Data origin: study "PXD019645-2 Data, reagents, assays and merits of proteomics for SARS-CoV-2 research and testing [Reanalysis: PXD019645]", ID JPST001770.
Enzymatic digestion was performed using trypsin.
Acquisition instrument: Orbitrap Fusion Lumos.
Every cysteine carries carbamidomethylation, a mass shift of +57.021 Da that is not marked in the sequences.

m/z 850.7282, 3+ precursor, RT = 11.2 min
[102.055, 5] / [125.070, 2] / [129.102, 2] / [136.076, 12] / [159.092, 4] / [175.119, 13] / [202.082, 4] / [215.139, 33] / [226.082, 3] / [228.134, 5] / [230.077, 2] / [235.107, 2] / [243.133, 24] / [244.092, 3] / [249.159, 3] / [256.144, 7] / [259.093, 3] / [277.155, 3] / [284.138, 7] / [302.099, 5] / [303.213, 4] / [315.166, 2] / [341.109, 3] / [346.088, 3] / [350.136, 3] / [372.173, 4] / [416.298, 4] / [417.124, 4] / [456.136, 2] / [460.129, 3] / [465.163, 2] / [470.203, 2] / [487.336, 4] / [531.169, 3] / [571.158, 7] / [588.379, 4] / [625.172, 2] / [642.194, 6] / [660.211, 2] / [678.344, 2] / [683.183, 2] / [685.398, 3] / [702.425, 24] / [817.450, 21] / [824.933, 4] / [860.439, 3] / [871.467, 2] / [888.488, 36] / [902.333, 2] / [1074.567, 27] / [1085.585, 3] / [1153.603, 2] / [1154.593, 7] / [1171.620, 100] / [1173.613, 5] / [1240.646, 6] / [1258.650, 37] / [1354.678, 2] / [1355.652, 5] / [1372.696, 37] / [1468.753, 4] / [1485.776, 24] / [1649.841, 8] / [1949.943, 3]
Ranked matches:
1. LEENDDDAYLNSPWADNTALKR [99%]
PTMs: none
Elemental formula: C109H164N30O41
Precursor mass error: -1.7 ppm
Peak identities: Imm-E = 102.06 | Imm-Y = 136.08 | Imm-W = 159.09 | y1 = 175.12 | int. NS = 202.08 | a2 = 215.14 | int. EN-H2O = 226.08 | int. LN = 228.13 | int. ND = 230.08 | int. AY = 235.11 | b2 = 243.13 | int. EN = 244.09 | int. YL-CO = 249.16 | int. PW-CO = 256.14 | int. EE = 259.09 | int. YL = 277.16 | int. PW = 284.14 | int. DDA = 302.10 | y2 = 303.21 | int. LNS = 315.17 | int. DDD = 346.09 | int. DAY = 350.14 | b3 = 372.17 | y3 = 416.30 | int. DDDA = 417.12 | int. NDDD = 460.13 | int. DDAY = 465.16 | int. PWAD = 470.20 | y4 = 487.34 | y5 = 588.38 | y12-NH3 2+ = 678.34 | y6-NH3 = 685.40 | y6 = 702.43 | y7 = 817.45 | y14 2+ = 824.93 | y15 2+ = 860.44 | y8-NH3 = 871.47 | y8 = 888.49 | b8 = 902.33 | y9 = 1074.57 | y10-H2O = 1153.60 | y10-NH3 = 1154.59 | y10 = 1171.62 | y11-H2O = 1240.65 | y11 = 1258.65 | y12-H2O = 1354.68 | y12 = 1372.70 | y13-NH3 = 1468.75 | y13 = 1485.78 | y17 = 1949.94